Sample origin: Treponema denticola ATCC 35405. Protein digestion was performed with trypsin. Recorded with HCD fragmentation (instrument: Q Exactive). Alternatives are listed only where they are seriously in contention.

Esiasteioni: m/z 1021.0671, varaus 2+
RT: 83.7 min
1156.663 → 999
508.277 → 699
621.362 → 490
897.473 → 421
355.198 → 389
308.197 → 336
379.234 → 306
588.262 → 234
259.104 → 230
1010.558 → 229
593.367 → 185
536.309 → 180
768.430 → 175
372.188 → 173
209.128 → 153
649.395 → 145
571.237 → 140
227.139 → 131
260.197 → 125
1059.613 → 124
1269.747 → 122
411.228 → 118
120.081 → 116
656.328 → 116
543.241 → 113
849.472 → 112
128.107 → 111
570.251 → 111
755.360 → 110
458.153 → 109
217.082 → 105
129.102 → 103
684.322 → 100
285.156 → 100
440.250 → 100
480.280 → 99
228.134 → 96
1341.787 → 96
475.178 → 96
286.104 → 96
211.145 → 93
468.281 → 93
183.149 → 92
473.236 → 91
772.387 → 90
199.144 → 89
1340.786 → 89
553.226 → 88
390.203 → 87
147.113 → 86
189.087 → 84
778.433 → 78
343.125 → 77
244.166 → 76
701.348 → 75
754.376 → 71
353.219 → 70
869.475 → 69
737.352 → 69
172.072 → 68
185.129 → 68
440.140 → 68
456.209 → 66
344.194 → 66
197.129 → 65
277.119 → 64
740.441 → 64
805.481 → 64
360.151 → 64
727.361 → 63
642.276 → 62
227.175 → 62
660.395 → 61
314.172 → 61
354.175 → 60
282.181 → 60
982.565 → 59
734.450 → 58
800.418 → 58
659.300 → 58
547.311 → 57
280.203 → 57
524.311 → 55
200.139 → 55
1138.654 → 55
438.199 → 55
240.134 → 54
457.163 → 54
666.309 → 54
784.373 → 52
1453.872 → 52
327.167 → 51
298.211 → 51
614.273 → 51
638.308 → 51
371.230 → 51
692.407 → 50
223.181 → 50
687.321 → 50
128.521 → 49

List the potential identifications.
#1 DTSGNLLALPPIAEIFELK - secure

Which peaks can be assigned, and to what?
120.081 is immonium F, 129.102 is y1-H2O, 147.113 is y1, 189.087 is a2, 217.082 is b2, 259.104 is int SGN, 260.197 is y2, 282.181 is int ALP, 285.156 is int GNL, 286.104 is b3-H2O, 298.211 is int LLA, 308.197 is int LPP, 314.172 is int IAE, 343.125 is b4-H2O, 360.151 is int TSGN, 371.230 is y3-H2O, 372.188 is int SGNL, 379.234 is int ALPP, 390.203 is int EIF, 411.228 is int PIAE, 457.163 is b5-H2O, 458.153 is b5-NH3, 475.178 is b5, 508.277 is int PPIAE, 524.311 is int PIAEI, 536.309 is y4, 570.251 is b6-H2O, 571.237 is b6-NH3, 588.262 is b6, 621.362 is int PPIAEI, 649.395 is y5, 684.322 is b7-NH3, 701.348 is b7, 754.376 is b8-H2O, 755.360 is b8-NH3, 772.387 is b8, 778.433 is y6, 849.472 is y7, 1059.613 is y9, 1138.654 is y10-H2O, 1156.663 is y10, 1269.747 is y11, 1340.786 is y12, 1341.787 is y12 iso1, 1453.872 is y13

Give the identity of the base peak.
The m/z 1156.663 peak is y10, meaning the last 10 residues (PPIAEIFELK), charge 1+.

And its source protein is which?
Branched-chain amino acid ABC transporter, permease protein (TDE_0953, Q73P46), residues 159 to 177.

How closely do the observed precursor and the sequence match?
A theoretical m/z of 1021.0644 puts the error at +2.6 ppm.

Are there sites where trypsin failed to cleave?
No, none.